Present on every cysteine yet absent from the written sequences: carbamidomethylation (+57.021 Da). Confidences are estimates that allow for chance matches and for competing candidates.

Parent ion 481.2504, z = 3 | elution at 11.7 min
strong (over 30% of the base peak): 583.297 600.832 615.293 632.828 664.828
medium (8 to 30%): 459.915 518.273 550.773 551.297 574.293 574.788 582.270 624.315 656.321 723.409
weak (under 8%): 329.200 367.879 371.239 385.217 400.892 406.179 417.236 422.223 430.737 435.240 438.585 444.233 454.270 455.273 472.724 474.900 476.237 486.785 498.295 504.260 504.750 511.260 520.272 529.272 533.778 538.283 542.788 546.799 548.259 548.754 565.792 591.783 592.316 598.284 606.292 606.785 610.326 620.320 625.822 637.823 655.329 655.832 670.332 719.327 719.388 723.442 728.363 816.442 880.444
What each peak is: y3 +LM[Oxidation]R 435.240 | y4 +M[Oxidation] 582.270 | y5 +H 719.327 | y7(2+) +PQ 472.724 | y8(2+) +R 550.773 | y9(2+) +E 615.293 | y10(2+) +V 664.828 | b4 498.295 | b6 +PQ 723.409 | b7(2+) +H 430.737 | b8(2+) +M[Oxidation] 504.260 | y3-CH4SO 371.239 | y4-CH4SO 518.273 | y5-CH4SO 655.329 | y7-CH4SO 880.444 | y9-CH4SO(2+) 583.297 | y9-H2O(2+) 606.292 | y9-NH3(2+) 606.785 | y10-CH4SO(2+) 632.828 | y10-NH3(2+) 656.321 | b7-NH3(2+) 422.223 | parent-CH4SO(3+) 459.915 | VER internal 385.217 | ERPQ internal 511.260
Candidate peptides:
1) IVERPQHM[Oxidation]LM[Oxidation]R - very strong, 99%
Modifications: oxidation on M8 and oxidation on M10
Calculated mass: 1440.7330 Da
Mass error: -2.5 ppm
Share of listed intensity explained: 69%
Bond coverage: 7 of 10
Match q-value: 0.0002
Stretches of unproven order: P5-Q6, L9-R11

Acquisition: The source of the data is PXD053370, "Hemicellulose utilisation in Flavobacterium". This sample is of Flavobacterium sp. F52 origin. Sample conditions: material: whole cells; medium: minimal A medium with glucose. Cleavage enzyme: trypsin. Run on Orbitrap Fusion.